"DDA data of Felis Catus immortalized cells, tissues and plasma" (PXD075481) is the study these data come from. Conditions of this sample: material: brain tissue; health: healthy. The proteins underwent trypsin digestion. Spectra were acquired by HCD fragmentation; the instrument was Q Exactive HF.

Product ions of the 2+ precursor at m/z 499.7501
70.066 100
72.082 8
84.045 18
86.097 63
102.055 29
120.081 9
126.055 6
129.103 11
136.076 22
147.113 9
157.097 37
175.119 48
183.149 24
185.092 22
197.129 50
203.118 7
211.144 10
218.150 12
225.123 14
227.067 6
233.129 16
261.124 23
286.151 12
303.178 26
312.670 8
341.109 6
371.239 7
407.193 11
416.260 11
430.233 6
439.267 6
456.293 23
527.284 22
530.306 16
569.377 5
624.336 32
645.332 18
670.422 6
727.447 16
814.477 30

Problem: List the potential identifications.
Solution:
1) [Gln->pyro-Glu]-QLEDNIQR - confident, 99%

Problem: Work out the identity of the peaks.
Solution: 86.097 (imm. L/I), 197.129 (a2), 175.119 (y1), 102.055 (imm. E), 303.178 (y2), 645.332 (y5), 84.045 (a1), 530.306 (y4), 225.123 (b2), 286.151 (y2-NH3), 416.260 (y3)
Another precursor seems to contribute: SPSGTLPALR, 2+, precursor 499.78. Ions: 185.092 (b2), 456.293 (y4), 569.377 (y5), 670.422 (y6), 727.447 (y7), 814.477 (y8)